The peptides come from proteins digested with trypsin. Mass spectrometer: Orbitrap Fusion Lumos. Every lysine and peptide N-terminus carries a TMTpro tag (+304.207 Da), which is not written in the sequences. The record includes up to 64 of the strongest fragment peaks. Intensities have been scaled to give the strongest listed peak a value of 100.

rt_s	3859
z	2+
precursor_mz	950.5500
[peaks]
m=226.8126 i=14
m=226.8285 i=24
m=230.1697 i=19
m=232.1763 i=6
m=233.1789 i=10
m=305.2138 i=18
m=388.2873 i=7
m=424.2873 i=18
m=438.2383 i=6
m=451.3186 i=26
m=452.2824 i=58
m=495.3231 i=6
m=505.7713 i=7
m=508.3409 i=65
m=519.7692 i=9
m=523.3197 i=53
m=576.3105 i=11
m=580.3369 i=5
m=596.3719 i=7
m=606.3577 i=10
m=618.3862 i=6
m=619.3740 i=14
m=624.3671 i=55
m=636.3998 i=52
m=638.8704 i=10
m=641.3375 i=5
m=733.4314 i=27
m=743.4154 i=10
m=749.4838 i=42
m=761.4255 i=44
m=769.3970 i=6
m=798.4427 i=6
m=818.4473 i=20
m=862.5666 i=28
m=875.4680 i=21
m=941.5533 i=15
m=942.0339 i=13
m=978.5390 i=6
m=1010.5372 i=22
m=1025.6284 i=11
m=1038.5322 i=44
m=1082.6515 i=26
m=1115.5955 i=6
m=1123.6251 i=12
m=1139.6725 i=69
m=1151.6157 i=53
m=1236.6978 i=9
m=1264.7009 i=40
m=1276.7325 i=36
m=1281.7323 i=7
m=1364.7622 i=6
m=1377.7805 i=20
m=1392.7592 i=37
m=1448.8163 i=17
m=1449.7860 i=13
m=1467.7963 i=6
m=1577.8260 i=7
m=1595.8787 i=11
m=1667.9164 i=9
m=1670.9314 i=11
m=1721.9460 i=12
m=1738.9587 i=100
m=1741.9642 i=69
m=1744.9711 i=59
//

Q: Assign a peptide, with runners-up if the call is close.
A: FATHGGYLLQGK (0.99)

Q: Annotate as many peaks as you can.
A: 451.3186 = y1, 508.3409 = y2, 636.3998 = y3, 749.4838 = y4, 862.5666 = y5, 1025.6284 = y6, 1082.6515 = y7, 1139.6725 = y8, 1276.7325 = y9, 638.8704 = y9²⁺, 1377.7805 = y10, 1448.8163 = y11, 452.2824 = b1, 523.3197 = b2, 624.3671 = b3, 761.4255 = b4, 818.4473 = b5, 875.4680 = b6, 438.2383 = b6²⁺, 1038.5322 = b7, 519.7692 = b7²⁺, 1151.6157 = b8, 576.3105 = b8²⁺, 1264.7009 = b9, 1392.7592 = b10, 1449.7860 = b11, 618.3862 = y3-H2O, 619.3740 = y3-NH3, 606.3577 = b3-H2O, 743.4154 = b4-H2O, 424.2873 = a1, 495.3231 = a2, 596.3719 = a3, 733.4314 = a4, 1010.5372 = a7, 1123.6251 = a8, 1236.6978 = a9, 1364.7622 = a10, 941.5533 = precursor-H2O²⁺, 942.0339 = precursor-NH3²⁺, 305.2138 = whole tag

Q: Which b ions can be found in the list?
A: b1, b2, b3, b4, b5, b6, b7, b8, b9, b10 and b11.

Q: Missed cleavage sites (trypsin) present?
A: Zero.

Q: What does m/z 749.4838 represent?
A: The identity of the m/z 749.4838 peak is y4: the last 4 residues (LQGK), charge 1+.